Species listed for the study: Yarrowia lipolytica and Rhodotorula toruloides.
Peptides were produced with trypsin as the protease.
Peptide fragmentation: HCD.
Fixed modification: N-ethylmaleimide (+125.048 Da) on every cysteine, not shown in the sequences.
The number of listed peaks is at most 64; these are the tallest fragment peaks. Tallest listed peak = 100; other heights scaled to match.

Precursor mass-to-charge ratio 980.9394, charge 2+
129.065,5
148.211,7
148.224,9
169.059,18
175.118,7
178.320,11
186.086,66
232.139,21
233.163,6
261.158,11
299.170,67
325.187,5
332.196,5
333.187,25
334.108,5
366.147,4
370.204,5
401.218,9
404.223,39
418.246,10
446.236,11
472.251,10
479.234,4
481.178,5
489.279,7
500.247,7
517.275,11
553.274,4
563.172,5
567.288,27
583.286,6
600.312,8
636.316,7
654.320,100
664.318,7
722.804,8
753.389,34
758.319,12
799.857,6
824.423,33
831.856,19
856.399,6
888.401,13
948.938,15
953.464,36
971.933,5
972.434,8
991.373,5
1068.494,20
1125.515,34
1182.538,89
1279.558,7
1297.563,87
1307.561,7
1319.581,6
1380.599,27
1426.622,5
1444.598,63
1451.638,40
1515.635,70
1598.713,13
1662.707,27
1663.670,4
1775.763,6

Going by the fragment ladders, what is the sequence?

The precursor at m/z 980.9394 with charge 2+ has a neutral mass of 1959.864 Da.

y series, C-terminal end first, starting from the mass of water plus a proton (19.018):
y1 175.118: +156.100 = R
y2 232.139: +57.021 = G
y3 333.187: +101.048 = T
y4 404.223: +71.036 = A
y5 567.288: +163.065 = Y
y6 654.320: +87.032 = S
y7 753.389: +99.069 = V
y8 824.423: +71.034 = A
y9 953.464: +129.041 = E
y10 1068.494: +115.030 = D
y11 1125.515: +57.021 = G
y12 1182.538: +57.023 = G
y13 1297.563: +115.025 = D
y14 1444.598: +147.035 = M(+15.99)
y15 1515.635: +71.037 = A
y16 1662.707: +147.072 = F
Last y ion to whole peptide (MH+): 298.16 = residues left unassigned

Reading the b ions from the N-terminus, with a proton (1.007) as the start:
b2 186.086: +185.079 = maybe A + N, or G + Q; order not shown
b3 299.170: +113.084 = L/I
b4 446.236: +147.066 = F
b5 517.275: +71.039 = A
b6 664.318: +147.043 = M(+15.99)
b? 1307.561: +643.243 = residues left unassigned

The steps fix [185.079 Da]LFAM[Oxidation]DGGDEAVSYATGR, where a mass stands for residues that they leave open. Each L may be isoleucine.

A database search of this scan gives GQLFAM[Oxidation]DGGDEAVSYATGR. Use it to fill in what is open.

185.079 = GQ (calculated 185.080)
Whole peptide: calculated 1959.863 Da, measured 1959.864.

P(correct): 0.99
Matched peaks: [(654.32, "y(6)"), (1182.54, "y(12)"), (1297.56, "y(13)"), (1515.64, "y(15)"), (299.17, "b(3)"), (186.09, "b(2)"), (1444.60, "y(14)"), (1451.64, "y(15)-CH4SO"), (404.22, "y(4)"), (953.46, "y(9)"), (753.39, "y(7)"), (1125.52, "y(11)"), (824.42, "y(8)"), (1380.60, "y(14)-CH4SO"), (567.29, "y(5)"), (1662.71, "y(16)"), (333.19, "y(3)"), (232.14, "y(2)"), (1068.49, "y(10)"), (831.86, "y(16)^2"), (169.06, "b(2)-NH3"), (948.94, "prec-CH4SO^2"), (1598.71, "y(16)-CH4SO"), (888.40, "y(17)^2"), (758.32, "y(15)^2"), (261.16, "internal LF"), (517.28, "b(5)"), (446.24, "b(4)"), (418.25, "a(4)"), (600.31, "b(6)-CH4SO"), (722.80, "y(14)^2"), (972.43, "prec-NH3^2"), (500.25, "b(5)-NH3"), (636.32, "y(6)-H2O"), (664.32, "b(6)"), (1279.56, "y(13)-H2O"), (1307.56, "b(13)"), (489.28, "a(5)"), (175.12, "y(1)"), (799.86, "y(16)-CH4SO^2"), (856.40, "y(17)-CH4SO^2"), (233.16, "internal LF-CO"), (332.20, "internal LFA"), (991.37, "b(10)-NH3"), (971.93, "prec-H2O^2"), (334.11, "internal AM[Oxidation]D"), (366.15, "internal FAM[Oxidation]"), (479.23, "internal LFAM[Oxidation]")]